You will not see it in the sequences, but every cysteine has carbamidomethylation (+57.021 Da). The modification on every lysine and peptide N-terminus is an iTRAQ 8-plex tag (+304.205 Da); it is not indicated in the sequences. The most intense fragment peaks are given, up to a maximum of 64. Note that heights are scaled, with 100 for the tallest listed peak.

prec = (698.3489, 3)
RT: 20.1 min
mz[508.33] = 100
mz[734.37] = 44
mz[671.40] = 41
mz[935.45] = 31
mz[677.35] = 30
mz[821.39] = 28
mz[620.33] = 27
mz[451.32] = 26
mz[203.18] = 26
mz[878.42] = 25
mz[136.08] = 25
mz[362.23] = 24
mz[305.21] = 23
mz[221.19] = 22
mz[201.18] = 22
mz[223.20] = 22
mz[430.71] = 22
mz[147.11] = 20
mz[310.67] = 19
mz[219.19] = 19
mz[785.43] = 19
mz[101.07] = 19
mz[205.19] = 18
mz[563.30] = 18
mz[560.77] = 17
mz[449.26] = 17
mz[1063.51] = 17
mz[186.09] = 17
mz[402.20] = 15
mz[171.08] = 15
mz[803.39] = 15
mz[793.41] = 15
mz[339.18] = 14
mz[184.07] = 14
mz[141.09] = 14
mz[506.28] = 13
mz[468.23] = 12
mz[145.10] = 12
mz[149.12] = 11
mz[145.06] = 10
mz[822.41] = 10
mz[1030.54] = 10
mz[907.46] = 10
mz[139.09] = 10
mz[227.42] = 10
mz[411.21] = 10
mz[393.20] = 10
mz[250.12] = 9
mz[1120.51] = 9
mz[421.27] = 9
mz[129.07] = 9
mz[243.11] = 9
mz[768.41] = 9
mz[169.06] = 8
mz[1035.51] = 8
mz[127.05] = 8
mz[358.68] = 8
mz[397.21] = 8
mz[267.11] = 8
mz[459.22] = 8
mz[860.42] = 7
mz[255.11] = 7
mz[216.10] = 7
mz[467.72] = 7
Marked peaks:
  101.07 Imm-Q
  127.05 internal SG-H2O
  136.08 Imm-Y
  145.06 internal SG
  186.09 internal GQ
  216.10 internal TN
  243.11 internal GGQ
  305.21 tag ion
  362.23 b1
  421.27 a2
  449.26 b2
  451.32 y1
  506.28 b3
  508.33 y2
  563.30 b4
  620.33 b5
  671.40 y3
  677.35 b6
  734.37 b7
  768.41 y4-NH3
  785.43 y4
  803.39 b8-H2O
  821.39 b8
  860.42 b9-H2O
  878.42 b9
  935.45 b10
  1030.54 y7
  1035.51 a11
  1063.51 b11
  1120.51 b12
Peptide call: GSGGGGGSGGQGSTNYGK
Certainty: 0.99
Formula: C71[13C]14H137N27[15N]2O32; Mass error: -7.0 ppm; Share of listed intensity explained: 58%; Bonds covered: 16 of 17; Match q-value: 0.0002; Source protein: RRM domain-containing protein (A0A8C2NQP5); Species: Capra hircus; Neutral mass: 2092.025 Da; Stretches of unproven order: S13-T14

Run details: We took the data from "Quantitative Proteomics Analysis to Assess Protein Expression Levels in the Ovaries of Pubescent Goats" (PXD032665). Derived from Capra hircus. The sample: strain: Anhui white goat; material: ovary; itraq mix: prepubertal and pubertal ovaries. Digestion of the proteins employed trypsin. These spectra were measured on Q Exactive HF.